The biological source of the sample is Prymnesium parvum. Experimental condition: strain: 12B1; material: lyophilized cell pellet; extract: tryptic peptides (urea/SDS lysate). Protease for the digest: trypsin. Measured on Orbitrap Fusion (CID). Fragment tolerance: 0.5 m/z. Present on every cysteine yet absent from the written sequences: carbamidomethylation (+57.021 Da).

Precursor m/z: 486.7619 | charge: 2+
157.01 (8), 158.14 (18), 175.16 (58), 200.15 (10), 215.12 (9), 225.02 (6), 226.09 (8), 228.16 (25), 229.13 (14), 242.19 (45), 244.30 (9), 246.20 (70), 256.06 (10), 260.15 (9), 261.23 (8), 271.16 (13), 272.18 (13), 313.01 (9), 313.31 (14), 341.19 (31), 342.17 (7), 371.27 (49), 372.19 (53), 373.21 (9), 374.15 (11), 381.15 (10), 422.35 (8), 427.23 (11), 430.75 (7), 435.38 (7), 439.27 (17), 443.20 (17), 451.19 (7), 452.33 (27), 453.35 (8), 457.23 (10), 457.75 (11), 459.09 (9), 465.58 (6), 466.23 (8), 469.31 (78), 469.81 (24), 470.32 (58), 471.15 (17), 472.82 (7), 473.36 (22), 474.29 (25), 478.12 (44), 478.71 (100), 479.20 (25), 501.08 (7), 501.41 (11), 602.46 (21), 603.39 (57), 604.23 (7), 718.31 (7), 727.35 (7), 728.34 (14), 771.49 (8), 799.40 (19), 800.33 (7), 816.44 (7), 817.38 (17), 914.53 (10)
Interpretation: RVDELNAR (more likely than not, 65%)
Precursor neutral mass: 971.509 Da
Fragment assignments: 175.16 y1+; 246.20 y2+; 473.36 y4+; 602.46 y5+; 816.44 y7+; 371.27 b3+; 727.35 b6+; 158.14 y1-NH3+; 228.16 y2-H2O+ or a2+; 478.12 precursor-H2O++; 478.71 precursor-NH3++